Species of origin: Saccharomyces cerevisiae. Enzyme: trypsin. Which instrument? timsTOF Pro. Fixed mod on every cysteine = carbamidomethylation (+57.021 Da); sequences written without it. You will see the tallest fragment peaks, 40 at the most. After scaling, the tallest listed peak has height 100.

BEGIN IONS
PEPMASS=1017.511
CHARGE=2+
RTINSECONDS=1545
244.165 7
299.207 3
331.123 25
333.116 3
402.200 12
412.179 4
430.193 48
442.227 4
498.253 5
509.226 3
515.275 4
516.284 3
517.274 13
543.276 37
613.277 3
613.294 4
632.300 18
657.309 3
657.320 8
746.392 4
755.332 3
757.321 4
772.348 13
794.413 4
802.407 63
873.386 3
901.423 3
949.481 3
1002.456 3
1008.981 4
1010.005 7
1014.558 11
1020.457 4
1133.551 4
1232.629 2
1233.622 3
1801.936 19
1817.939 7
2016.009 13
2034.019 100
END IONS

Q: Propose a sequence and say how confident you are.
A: TDNVINDTFLVGLDSWPK (prob. 0.99)

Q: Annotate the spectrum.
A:
- 2034.019: parent
- 802.407: y7
- 430.193: b4
- 543.276: b5
- 331.123: b3
- 632.300: y5
- 517.274: y4
- 772.348: b7
- 402.200: a4
- 1014.558: y9
- 657.320: b6
- 244.165: y2
- 1817.939: y16
- 1020.457: b9
- 794.413: y14-NH3(2+)
- 412.179: b4-H2O
- 1008.981: parent-NH3(2+)
- 1133.551: b10
- 442.227: internal DNVI
- 1002.456: b9-H2O
- 1233.622: b11+i
- 873.386: b8
- 755.332: b7-NH3
- 1232.629: b11

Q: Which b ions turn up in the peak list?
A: b3, b4, b5, b6, b7, b8, b9, b10 and b11.